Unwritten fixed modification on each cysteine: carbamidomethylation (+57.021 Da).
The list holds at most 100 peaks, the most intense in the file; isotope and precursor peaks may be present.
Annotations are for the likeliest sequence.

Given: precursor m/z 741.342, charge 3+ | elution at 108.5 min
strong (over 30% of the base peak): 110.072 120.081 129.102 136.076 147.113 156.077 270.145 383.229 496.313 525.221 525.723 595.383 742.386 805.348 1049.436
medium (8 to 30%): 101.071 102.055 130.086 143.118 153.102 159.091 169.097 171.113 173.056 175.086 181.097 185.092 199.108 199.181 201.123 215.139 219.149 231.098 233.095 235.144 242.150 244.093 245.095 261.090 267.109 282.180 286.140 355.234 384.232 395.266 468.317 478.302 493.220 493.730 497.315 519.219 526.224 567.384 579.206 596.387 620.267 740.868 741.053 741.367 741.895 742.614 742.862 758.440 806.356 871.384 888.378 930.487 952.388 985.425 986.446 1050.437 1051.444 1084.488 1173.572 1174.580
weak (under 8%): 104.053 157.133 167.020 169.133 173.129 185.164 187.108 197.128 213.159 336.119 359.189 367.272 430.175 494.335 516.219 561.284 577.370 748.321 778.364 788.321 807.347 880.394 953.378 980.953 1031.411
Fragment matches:
156.077,y1
519.219,y4
620.267,y5
748.321,y6
805.348,y7
952.388,y8
1049.436,y9
525.221,y9^2+
199.108,b2
270.145,b3
383.229,b4
496.313,b5
595.383,b6
758.440,b7
930.487,b9
1173.572,b11
267.109,y2-H2O
788.321,y7-NH3
493.220,y9-CH4SO^2+
516.219,y9-H2O^2+
181.097,b2-H2O
478.302,b5-H2O
577.370,b6-H2O
171.113,a2
242.150,a3
355.234,a4
468.317,a5
567.384,a6
169.097,internal-PA
173.056,internal-GD
185.164,internal-IV-CO
213.159,internal-IV
244.093,internal-DQ
245.095,internal-PM(+15.99)
282.180,internal-PAL
336.119,internal-YGD
395.266,internal-PALI
430.175,internal-PM(+15.99)GQ
494.335,internal-PALIV
101.071,Imm-Q
102.055,Imm-E
104.053,Imm-M
110.072,Imm-H
120.081,Imm-F
136.076,Imm-Y
384.232,b4 iso1
497.315,b5 iso1
525.723,y9^2+ iso1
526.224,y9^2+ iso2
596.387,b6 iso1
806.356,y7 iso1
1050.437,y9 iso1
1051.444,y9 iso2
1174.580,b11 iso1
Possible peptides:
#1 TPALIVYGDQDPM(+15.99)GQTSFEH [0.99]
Chemical formula: C97H144N24O34S
Calculated mass: 2220.9997 Da
Matched intensity: 66%
Bond coverage: 14 of 19
Protein's organism: Homo sapiens
Measured neutral mass: 2221.004 Da
Stretches of unproven order: T1-P2, G8-D9, Q10-D11, S17-E19

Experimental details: Species of origin: Homo sapiens. Fragmentation was carried out by HCD.